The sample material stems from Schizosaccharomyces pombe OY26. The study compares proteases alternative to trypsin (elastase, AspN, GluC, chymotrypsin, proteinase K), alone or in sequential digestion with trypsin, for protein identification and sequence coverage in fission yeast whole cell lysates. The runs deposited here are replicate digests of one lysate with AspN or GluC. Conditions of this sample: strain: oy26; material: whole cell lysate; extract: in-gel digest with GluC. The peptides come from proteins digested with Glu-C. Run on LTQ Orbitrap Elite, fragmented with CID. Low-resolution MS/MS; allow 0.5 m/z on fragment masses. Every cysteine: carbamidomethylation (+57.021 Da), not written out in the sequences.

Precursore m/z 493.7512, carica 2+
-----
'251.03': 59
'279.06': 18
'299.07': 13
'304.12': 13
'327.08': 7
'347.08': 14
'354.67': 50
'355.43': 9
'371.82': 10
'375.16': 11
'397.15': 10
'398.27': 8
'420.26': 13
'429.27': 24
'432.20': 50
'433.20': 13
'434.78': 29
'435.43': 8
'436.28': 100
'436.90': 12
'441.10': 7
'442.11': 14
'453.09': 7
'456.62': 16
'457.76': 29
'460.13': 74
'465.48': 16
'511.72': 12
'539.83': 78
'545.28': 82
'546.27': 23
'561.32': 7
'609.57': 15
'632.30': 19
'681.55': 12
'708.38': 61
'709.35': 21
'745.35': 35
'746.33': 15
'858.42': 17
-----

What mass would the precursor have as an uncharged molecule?
A neutral mass of 985.488 Da follows from (m/z − 1.00728) × 2.

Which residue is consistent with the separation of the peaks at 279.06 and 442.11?
The gap is 163.05, which matches tyrosine (Y), residue mass 163.06.

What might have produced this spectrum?
DYYLKRE - 0.99

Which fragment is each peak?
a2 (251.03), b2 (279.06), y2 (304.12), y5++ (354.67), b6++ (420.26), y3 (432.20), y3 13C (433.20), y6++ (436.28), b3 (442.11), y4 (545.28), y4 13C (546.27), y5 (708.38), y5 13C (709.35)

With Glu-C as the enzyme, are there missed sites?
None were missed.

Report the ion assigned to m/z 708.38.
The ion observed at m/z 708.38 is y5. It represents the last 5 residues (YLKRE), charge 1+.

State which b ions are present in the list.
b2, b3 and b6.

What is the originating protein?
Putative ATP-dependent RNA helicase ste13 (ste13, Q09181), residues 48 to 54.